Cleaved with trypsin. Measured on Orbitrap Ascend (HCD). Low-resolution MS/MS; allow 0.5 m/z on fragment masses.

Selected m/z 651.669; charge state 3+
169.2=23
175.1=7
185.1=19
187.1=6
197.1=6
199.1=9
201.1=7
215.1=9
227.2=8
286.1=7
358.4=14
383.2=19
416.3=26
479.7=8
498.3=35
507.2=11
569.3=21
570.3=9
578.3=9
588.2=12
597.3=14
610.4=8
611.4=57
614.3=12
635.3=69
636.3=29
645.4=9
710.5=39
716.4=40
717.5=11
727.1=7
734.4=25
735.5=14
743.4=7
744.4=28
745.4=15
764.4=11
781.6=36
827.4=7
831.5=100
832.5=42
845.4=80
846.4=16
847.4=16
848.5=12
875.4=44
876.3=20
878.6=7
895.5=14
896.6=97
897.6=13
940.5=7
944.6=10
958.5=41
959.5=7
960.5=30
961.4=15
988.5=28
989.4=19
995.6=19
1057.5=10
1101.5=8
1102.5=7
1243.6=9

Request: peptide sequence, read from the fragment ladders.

The precursor at m/z 651.669, charge 3+, has a neutral mass of 1951.985 Da.

y ladder as read from the C-terminus, with water plus a proton (19.018) as the base:
y 185.1: +166.1 = an unread stretch
y 383.2: +198.1 = tentatively P + T, or V + V, order unknown
y 611.4: +228.2 = tentatively D + L/I, or E + V, or M + P, or N + N, order unknown
y 710.5: +99.1 = V
y 781.6: +71.1 = A
y 896.6: +115.0 = D
y 995.6: +99.0 = V
Taking the last y ion from MH+ leaves 957.4 = an unread stretch

b ions, from the N-terminus, starting at a proton (1.007):
b 588.2: +587.2 = an unread stretch
b 645.4: +57.2 = G
b 716.4: +71.0 = A
b 845.4: +129.0 = E
b 958.5: +113.1 = L/I
b 1057.5: +99.0 = V
b 1243.6: +186.1 = tentatively W, or A + D, or E + G, or S + V, order unknown

Combined: [gap 587.2]GAELVDAV[gap 228.2][gap 198.1][gap 166.1]. These steps give only the mass of each gap. Read L as L or I.

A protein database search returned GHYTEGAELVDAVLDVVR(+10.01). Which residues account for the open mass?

Gap 587.2 -> GHYTE (587.234)
Gap 228.2 -> LD (228.111)
Gap 198.1 -> VV (198.137)
Gap 166.1 -> R(+10.01) (166.109)
The whole peptide comes to 1951.988 Da, against 1951.985 measured.

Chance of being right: 0.99
Peak labels: 185.1 y1, 383.2 y3, 479.7 b9^2, 498.3 y4 or y9^2, 588.2 b5, 610.4 y11-H2O^2, 611.4 y5, 645.4 b6, 710.5 y6, 716.4 b7, 717.5 b7 M+1, 781.6 y7, 827.4 b8-H2O, 845.4 b8, 846.4 b8 M+1, 878.6 y8-H2O, 896.6 y8, 897.6 y8 M+1, 940.5 b9-H2O, 958.5 b9, 959.5 b9 M+1, 995.6 y9, 1057.5 b10, 1243.6 b12